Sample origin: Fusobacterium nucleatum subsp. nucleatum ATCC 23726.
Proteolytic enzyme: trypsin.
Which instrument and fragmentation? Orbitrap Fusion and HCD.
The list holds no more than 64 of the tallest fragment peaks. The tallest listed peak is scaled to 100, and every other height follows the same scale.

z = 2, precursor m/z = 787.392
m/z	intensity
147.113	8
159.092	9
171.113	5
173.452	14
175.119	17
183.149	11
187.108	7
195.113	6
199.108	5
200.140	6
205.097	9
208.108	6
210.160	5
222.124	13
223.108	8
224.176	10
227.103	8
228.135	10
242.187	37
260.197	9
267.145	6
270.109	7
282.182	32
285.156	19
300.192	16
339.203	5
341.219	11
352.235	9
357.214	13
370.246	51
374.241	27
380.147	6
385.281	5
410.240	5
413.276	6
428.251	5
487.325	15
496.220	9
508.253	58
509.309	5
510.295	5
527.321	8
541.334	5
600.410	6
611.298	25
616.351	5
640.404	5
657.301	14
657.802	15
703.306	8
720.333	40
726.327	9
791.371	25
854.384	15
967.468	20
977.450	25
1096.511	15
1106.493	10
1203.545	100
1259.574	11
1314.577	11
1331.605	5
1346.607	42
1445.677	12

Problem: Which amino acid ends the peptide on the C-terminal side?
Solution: Arginine (R)

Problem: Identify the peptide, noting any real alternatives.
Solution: KVSYEIQDTMFGR, probability 0.99

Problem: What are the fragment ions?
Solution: y1 = 175.119, b2-H2O = 210.160, y5 = 611.298, y6 = 726.327, y7 = 854.384, y8 = 967.468, y9 = 1096.511, y10 = 1259.574, y11 = 1346.607, y12 = 1445.677
Probable co-eluting peptide: LKQPEWAPDFGER, charge 2, m/z 786.90; its peaks: b2 = 242.187, b3 = 370.246, y4 = 508.253, y6 = 720.333, y7 = 791.371, y8 = 977.450, y9 = 1106.493, y10 = 1203.545, y11 = 1331.605